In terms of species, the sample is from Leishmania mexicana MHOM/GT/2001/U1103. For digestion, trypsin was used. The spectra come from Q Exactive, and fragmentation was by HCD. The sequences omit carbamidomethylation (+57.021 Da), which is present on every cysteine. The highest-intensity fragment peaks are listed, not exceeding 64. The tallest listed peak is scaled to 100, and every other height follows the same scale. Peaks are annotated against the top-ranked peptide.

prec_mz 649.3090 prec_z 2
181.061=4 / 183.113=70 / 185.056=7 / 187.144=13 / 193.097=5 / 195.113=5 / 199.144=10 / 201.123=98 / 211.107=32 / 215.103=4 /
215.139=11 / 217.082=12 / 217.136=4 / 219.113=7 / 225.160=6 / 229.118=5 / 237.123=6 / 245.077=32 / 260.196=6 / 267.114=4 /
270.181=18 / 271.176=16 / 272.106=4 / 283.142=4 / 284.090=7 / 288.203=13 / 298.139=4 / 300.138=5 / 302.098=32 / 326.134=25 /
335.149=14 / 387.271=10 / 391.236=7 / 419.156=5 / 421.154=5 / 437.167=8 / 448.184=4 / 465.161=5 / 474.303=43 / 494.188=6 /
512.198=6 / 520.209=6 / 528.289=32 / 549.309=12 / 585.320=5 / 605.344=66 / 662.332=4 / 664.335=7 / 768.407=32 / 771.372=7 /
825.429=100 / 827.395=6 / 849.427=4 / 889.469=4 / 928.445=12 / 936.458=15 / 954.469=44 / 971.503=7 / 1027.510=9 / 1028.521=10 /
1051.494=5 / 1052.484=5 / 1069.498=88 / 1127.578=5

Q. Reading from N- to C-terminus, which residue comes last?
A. Residue: arginine (R).

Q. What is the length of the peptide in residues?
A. Its length is 11 residues.

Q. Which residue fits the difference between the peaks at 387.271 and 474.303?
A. The observed gap, 87.032, agrees with the residue mass of serine (S), 87.032.

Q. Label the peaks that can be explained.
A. 201.12: a2, 211.11: b2-H2O, 215.10: internal VD, 217.08: internal DE-CO, 229.12: b2, 245.08: internal DE, 271.18: y2-NH3, 284.09: internal DEG-H2O, 288.20: y2, 302.10: internal DEG, 326.13: b3-H2O, 387.27: y3, 465.16: internal DEGY, 474.30: y4, 512.20: b5-H2O, 605.34: y5, 768.41: y6, 825.43: y7, 936.46: y8-H2O, 954.47: y8, 1051.49: y9-H2O, 1069.50: y9

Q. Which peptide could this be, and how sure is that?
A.
1. EVDEGYMSVIR (0.99)

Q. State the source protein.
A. Uncharacterized protein (LMXM_25_0715, E9AXE9), residues 71 to 81.

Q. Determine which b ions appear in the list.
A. b2.

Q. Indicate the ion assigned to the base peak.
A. At m/z 825.429: y7, corresponding to the last 7 residues (GYMSVIR), charge 1+.

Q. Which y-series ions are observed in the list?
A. y2, y3, y4, y5, y6, y7, y8 and y9.